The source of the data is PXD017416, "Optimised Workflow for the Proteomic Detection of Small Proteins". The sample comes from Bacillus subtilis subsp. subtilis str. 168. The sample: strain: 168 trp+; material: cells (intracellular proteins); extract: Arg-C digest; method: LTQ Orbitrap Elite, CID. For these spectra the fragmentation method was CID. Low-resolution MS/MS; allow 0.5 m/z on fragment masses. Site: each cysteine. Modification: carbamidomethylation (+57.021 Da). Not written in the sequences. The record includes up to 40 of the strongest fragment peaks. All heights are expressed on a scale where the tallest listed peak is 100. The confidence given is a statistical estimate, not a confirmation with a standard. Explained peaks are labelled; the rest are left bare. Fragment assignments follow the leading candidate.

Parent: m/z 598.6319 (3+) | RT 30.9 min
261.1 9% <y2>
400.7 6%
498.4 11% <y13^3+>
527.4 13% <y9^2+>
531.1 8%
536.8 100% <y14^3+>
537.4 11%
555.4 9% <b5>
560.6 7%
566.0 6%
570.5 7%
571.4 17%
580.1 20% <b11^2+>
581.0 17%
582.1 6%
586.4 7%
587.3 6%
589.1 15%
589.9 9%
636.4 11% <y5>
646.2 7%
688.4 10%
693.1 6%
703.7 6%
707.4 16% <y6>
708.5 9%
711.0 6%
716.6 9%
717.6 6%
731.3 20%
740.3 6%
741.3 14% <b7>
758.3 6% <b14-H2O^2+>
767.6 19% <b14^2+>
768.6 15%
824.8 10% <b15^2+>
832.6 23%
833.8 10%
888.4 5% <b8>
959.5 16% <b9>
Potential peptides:
- ADDRPGEFAKAFVENK (99%)
Modifications: none
Elemental formula: C79H120N22O26
Calculated mass: 1792.8744 Da
Explained intensity: 50%
Protein's organism: Bacillus subtilis
Precursor neutral mass: 1792.874 Da
Residues the ladder does not order: A1-D2, R4-P5, G6-E7, F12-E14